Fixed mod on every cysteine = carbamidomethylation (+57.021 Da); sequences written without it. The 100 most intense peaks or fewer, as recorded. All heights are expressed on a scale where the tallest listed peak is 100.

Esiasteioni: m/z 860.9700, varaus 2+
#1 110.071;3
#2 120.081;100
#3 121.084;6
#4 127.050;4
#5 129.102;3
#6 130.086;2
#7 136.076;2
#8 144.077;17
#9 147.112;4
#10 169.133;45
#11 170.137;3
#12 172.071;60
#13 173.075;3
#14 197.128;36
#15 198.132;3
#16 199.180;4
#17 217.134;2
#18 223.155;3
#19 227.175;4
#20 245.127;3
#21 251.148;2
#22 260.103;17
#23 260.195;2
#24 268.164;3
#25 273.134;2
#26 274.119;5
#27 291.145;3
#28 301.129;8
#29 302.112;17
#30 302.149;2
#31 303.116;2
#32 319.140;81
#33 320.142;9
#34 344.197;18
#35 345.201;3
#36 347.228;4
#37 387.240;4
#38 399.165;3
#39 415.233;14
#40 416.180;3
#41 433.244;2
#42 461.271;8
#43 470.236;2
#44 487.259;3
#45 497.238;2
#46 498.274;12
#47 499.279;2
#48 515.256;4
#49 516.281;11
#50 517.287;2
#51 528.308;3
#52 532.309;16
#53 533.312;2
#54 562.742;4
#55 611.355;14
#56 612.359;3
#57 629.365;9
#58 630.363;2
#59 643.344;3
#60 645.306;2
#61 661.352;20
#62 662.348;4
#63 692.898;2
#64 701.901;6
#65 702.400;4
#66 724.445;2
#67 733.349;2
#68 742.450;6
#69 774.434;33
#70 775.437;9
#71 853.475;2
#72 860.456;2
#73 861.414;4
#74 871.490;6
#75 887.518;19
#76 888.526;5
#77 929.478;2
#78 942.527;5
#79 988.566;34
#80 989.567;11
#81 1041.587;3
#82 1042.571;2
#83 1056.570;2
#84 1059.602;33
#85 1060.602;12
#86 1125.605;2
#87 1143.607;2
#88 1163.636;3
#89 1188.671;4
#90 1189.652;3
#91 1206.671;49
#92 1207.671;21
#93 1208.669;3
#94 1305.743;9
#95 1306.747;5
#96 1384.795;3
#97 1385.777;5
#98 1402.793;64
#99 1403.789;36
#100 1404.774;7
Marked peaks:
ion	m/z
y1	147.112
y2	260.195
y3	347.228
y4	461.271
y5	532.309
y6	661.352
y7	774.434
y8	887.518
y9	988.566
y10	1059.602
y11	1206.671
y12	1305.743
y13	1402.793
y13²⁺	701.901
b2	172.071
b3	319.140
b5	515.256
y1-H2O	129.102
y1-NH3	130.086
y6-H2O	643.344
y10-H2O	1041.587
y11-H2O	1188.671
y11-NH3	1189.652
y13-NH3	1385.777
y13-H2O²⁺	692.898
b3-H2O	301.129
b3-NH3	302.112
b4-NH3	399.165
b6-NH3	645.306
b9-H2O	929.478
b10-H2O	1042.571
a2	144.077
a3	291.145
PV-CO internal	169.133
PV internal	197.128
II-CO internal	199.180
FP-CO internal	217.134
II internal	227.175
FP internal	245.127
GFP internal	302.149
FPV internal	344.197
PVFA internal	415.233
FATI internal	433.244
PVFAT internal	516.281
PVFATI internal	629.365
Imm-F	120.081
Imm-F+i	121.084
PV-CO internal+i	170.137
b2+i	173.075
PV internal+i	198.132
b3-NH3+i	303.116
b3+i	320.142
FPV internal+i	345.201
PVFAT internal+i	517.287
y5+i	533.312
PVFATI internal+i	630.363
y13²⁺+i	702.400
y7+i	775.437
y8+i	888.526
y9+i	989.567
y10+i	1060.602
y11+i	1207.671
y11+2i	1208.669
y12+i	1306.747
y13+i	1403.789
Proposed peptide: NGFPVFATIIEANSIK 99%
Elemental formula: C80H125N19O23
Calculated mass: 1719.9196 Da
Precursor mass error: +3.4 ppm
Matched intensity: 86%
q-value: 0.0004
Precursor neutral mass: 1719.925 Da

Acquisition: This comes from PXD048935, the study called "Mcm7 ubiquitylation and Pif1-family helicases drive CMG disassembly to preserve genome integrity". The sample analysed here came from Saccharomyces cerevisiae. Sample details: strain: W303 background; material: cell extract immunoprecipitate; time: mid S-phase; extract: IgG immunoprecipitation, gel lane cut into 40 slices. enzyme=trypsin. The experiment used Orbitrap Exploris 480 as its mass spectrometer.